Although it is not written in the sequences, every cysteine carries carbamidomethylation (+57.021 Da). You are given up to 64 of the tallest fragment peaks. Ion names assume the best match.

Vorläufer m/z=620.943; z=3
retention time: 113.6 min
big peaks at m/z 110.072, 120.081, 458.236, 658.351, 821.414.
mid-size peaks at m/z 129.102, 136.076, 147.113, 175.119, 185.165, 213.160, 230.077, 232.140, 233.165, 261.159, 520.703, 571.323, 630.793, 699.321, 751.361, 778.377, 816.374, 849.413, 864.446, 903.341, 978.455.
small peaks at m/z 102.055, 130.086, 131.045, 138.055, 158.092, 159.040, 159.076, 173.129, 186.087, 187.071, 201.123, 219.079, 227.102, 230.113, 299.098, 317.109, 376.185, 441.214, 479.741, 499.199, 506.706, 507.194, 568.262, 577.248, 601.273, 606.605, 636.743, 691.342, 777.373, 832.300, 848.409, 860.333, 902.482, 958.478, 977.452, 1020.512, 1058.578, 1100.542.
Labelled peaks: 110.072 is imm H, 658.351 is y6, 458.236 is y4, 120.081 is imm F, 821.414 is y7, 232.140 is y2, 136.076 is imm Y, 699.321 is y12++, 903.341 is b8, 175.119 is y1, 630.793 is y11++, 571.323 is y5, 520.703 is b9++, 230.077 is b2, 816.374 is y14++, 299.098 is b3-H2O, 201.123 is int. SL, 159.040 is b1, 158.092 is y1-NH3, 227.102 is int. PE, 958.478 is y8, 568.262 is y15+++, 159.076 is int. AS, 441.214 is y4-NH3, 832.300 is b7, 1100.542 is y10, 173.129 is int. SL-CO, 636.743 is b11-H2O++, 317.109 is b3, 479.741 is y8++, 131.045 is a1, 187.071 is int. EG, 102.055 is imm E
Assignment: [Carbamyl]-DASFHCAAHYSLPEGR
Reliability: 0.99
Modified residues: carbamylation on the N-terminus | Molecular formula: C79H113N25O26S | Monoisotopic mass: 1859.8009 Da | Matched intensity: 59% | Bonds covered: 14 of 15 | Protein: Basal cell adhesion molecule (BCAM, P50895) | Protein positions: 232-247 | Protein's organism: Homo sapiens | Order not fixed by the main ion series: P13-E14

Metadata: Derived from Homo sapiens. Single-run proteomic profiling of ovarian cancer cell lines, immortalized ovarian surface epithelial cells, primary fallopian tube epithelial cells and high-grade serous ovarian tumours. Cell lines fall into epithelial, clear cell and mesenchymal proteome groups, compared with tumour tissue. Sample details: material: cell line; strain: KURAMOCHI. Cleavage enzyme: trypsin. Note that fragmentation was by HCD.